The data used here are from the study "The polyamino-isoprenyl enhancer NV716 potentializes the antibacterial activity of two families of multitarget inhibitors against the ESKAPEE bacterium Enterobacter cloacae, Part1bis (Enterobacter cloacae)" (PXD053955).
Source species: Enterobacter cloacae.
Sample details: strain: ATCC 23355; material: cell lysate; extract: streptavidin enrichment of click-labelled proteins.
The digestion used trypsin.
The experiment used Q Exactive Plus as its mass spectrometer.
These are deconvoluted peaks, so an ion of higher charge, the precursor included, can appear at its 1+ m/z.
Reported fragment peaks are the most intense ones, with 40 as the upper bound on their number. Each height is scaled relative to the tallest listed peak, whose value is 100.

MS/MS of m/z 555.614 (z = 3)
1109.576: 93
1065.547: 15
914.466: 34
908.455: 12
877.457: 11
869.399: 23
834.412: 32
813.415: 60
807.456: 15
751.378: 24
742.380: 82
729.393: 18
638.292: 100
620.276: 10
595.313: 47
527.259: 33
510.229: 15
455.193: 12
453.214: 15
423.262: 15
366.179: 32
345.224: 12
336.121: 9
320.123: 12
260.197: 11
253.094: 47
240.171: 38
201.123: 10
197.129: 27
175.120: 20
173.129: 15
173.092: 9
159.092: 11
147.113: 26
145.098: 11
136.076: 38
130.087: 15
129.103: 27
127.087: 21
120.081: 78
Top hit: DHLSGQLTAFGDYIK (prob. 0.99)
Modified residues: none; Molecular formula: C75H113N19O24; Calculated monoisotopic mass: 1663.8206 Da; Matched intensity: 71%; Bonds covered: 12 of 14
Annotation: 147.113: y1 | 260.197: y2 | 423.262: y3 | 595.313: y5 | 742.380: y6 | 813.415: y7 | 914.466: y8 | 253.094: b2 | 366.179: b3 | 453.214: b4 | 510.229: b5 | 638.292: b6 | 751.378: b7 | 129.103: y1-H2O | 130.087: y1-NH3 | 620.276: b6-H2O | 834.412: b8-H2O | 527.259: b10-NH3++ | 145.098: int. TA-CO | 173.092: int. TA | 173.129: int. LS-CO | 201.123: int. LS | 320.123: int. FGD | 336.121: int. GDY | 120.081: immonium F | 136.076: immonium Y